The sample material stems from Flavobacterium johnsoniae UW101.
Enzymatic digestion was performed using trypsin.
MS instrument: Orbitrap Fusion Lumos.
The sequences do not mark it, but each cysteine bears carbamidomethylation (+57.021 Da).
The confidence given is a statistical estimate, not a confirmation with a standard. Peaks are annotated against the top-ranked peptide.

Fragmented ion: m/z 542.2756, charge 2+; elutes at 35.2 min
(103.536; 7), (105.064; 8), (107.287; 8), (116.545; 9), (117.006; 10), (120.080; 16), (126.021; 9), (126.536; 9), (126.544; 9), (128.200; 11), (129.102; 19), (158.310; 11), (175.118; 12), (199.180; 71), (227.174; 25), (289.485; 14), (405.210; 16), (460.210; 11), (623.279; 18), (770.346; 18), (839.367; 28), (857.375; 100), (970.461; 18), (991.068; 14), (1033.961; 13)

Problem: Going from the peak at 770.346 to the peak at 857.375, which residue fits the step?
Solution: The gap amounts to 87.029; the matching residue is serine (S) at residue mass 87.032.

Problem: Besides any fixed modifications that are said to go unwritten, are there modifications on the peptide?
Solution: Yes; dioxidation on W5.

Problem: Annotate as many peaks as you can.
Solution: 120.080 imm(F), 175.118 y1, 199.180 a2, 227.174 b2, 405.210 y3, 623.279 y4, 770.346 y5, 839.367 y6-H2O, 857.375 y6, 970.461 y7

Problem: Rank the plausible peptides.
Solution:
#1 ILSFW(diox)TER, strong, 90%

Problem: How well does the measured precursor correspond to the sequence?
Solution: That is an error of -2.8 ppm, since the calculated m/z is 542.2771.